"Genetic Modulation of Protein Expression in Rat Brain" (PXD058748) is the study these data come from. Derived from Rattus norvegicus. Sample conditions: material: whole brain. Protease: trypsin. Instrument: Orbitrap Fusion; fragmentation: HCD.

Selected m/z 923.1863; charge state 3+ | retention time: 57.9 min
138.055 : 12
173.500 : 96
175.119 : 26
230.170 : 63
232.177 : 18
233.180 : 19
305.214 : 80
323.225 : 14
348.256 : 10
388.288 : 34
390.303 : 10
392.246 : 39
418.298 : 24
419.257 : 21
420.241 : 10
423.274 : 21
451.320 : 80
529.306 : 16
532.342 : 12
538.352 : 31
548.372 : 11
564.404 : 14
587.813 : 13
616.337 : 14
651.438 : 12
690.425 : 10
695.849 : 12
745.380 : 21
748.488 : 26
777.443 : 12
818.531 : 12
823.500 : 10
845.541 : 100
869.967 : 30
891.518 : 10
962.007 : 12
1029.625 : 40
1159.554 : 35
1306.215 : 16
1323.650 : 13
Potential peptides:
1. (tmtpro)-SHSEEGLDFK(tmtpro)PSPPLSK(tmtpro) (confidence 99%)
Modified residues: a TMTpro tag on the N-terminus, a TMTpro tag on K10 and a TMTpro tag on K17; Chemical formula: C106[13C]21H202N24[15N]6O37; Precursor error: -0.1 ppm; Intensity explained: 53%
Assignments:
y5: 845.541
whole tag: 305.214
y1: 451.320
y7: 1029.625
b1: 392.246
b8: 1159.554
y2: 538.352
b10++: 869.967
y4: 748.488
y5++: 423.274
b4: 745.380
b2: 529.306
b3: 616.337
b12++: 962.007
y3: 651.438